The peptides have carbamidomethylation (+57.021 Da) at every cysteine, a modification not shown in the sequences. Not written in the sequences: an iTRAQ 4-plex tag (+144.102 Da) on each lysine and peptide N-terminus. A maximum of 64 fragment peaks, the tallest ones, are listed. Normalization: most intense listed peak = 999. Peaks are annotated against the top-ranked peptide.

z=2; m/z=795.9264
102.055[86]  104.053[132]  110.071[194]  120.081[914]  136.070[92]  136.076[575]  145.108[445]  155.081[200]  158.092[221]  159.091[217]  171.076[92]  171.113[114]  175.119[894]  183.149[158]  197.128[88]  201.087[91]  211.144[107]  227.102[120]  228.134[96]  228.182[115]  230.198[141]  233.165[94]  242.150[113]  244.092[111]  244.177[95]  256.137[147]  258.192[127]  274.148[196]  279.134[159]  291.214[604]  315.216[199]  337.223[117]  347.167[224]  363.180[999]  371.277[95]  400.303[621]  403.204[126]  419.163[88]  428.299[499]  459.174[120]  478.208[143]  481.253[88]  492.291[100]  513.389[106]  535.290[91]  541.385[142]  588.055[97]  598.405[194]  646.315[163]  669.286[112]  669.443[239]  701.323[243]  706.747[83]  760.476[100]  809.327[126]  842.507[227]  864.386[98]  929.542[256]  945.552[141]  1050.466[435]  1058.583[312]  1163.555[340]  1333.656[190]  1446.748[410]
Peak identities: 102.055 is E immonium | 104.053 is M immonium | 145.108 is whole tag | 158.092 is y(1)-17 | 175.119 is y(1) | 230.198 is a(1) | 242.150 is int(LGA) | 258.192 is b(1) | 315.216 is b(2) | 363.180 is y(3) | 400.303 is a(3) | 428.299 is b(3) | 478.208 is y(4) | 513.389 is a(4) | 541.385 is b(4) | 598.405 is b(5) | 669.443 is b(6) | 809.327 is y(7) | 1050.466 is y(10) | 1163.555 is y(11) | 1333.656 is y(13)
Top candidate: LGLLGALMAEDGMR (99%)
Mods: only the fixed ones
Elemental formula: C65[13C]3H119N18[15N]O20S2
Precursor mass error: -0.5 ppm
Bond coverage: 10 of 13
Neutral mass: 1589.838 Da

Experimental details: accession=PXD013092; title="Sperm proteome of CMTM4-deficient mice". The analysed material came from Mus musculus. Experimental condition: material: sperm; itraq mix: Cmtm4 knockout and wild type. Protein digestion was performed with trypsin. The instrument was Q Exactive.